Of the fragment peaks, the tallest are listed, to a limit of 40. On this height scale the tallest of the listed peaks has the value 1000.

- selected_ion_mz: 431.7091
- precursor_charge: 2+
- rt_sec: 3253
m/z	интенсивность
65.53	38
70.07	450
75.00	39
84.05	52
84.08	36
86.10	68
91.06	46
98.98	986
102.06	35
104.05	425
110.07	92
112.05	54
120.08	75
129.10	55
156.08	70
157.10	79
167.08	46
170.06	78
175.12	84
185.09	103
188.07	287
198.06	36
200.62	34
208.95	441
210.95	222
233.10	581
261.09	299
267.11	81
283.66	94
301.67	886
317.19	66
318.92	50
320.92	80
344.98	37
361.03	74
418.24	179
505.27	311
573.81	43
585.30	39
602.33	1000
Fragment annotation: 602.33 y6; 301.67 y6++; 233.10 a2; 70.07 imm(P); 104.05 imm(M); 505.27 y5; 261.09 b2; 418.24 y4; 185.09 internal PS; 175.12 y1; 157.10 internal PS-CO; 317.19 y3; 84.05 imm(E-H2O); 167.08 internal PS-H2O; 585.30 y6-NH3; 102.06 imm(E); 200.62 y4-H2O++
Call: MEPSTAAR (prob. 99%)
Modifications: none | Molecular formula: C34H59N11O13S | Monoisotopic mass: 861.4015 Da | Explained intensity: 60% | Cleavages seen: 5 of 7 | From protein: Dolichyl-diphosphooligosaccharide--protein glycosyltransferase 48 kDa subunit (DDOST, P39656) | Position in protein: 18-25 | Species: Homo sapiens | Order not fixed by the main ion series: M1-E2

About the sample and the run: Sample species: Homo sapiens. Conditions of this sample: material: glioblastoma cell line cells. Peptide fragmentation: HCD.